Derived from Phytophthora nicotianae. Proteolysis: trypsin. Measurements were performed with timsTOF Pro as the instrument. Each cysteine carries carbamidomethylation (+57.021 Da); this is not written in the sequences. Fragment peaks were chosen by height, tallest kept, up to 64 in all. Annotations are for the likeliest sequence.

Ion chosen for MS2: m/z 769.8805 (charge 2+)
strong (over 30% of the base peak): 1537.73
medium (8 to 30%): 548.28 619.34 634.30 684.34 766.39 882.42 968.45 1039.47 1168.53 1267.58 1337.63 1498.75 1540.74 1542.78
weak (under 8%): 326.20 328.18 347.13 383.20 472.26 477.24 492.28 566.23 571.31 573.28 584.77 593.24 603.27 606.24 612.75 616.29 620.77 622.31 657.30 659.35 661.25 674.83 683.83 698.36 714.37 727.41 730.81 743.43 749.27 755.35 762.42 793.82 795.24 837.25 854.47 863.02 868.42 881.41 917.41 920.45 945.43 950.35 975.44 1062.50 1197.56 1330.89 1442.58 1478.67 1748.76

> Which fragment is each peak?
477.24 [y5], 548.28 [y6 +A], 766.39 [y8 +FA], 881.41 [y9 +D], 968.45 [y10 +S], 1039.47 [y11 +A], 1168.53 [y12 +E], 584.77 [y12++], 1267.58 [y13 +V], 634.30 [y13++], 683.83 [y14++ +V], 571.31 [b6], 920.45 [b9 +SDF], 1062.50 [b11 +AA], 674.83 [y14-H2O++], 755.35 [b8-H2O]

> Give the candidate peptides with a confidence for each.
TAVVEASDFAAGTSGR
Est. probability: 99%

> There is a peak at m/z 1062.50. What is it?
The m/z 1062.50 peak is b11, meaning the first 11 residues (TAVVEASDFAA), charge 1+.

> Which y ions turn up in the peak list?
y5, y6, y8, y9, y10, y11, y12, y13 and y14.

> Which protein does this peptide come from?
Glycerol-3-phosphate dehydrogenase (AM587_10005591, W2GX94), residues 97 to 112.

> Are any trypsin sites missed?
Count: 0.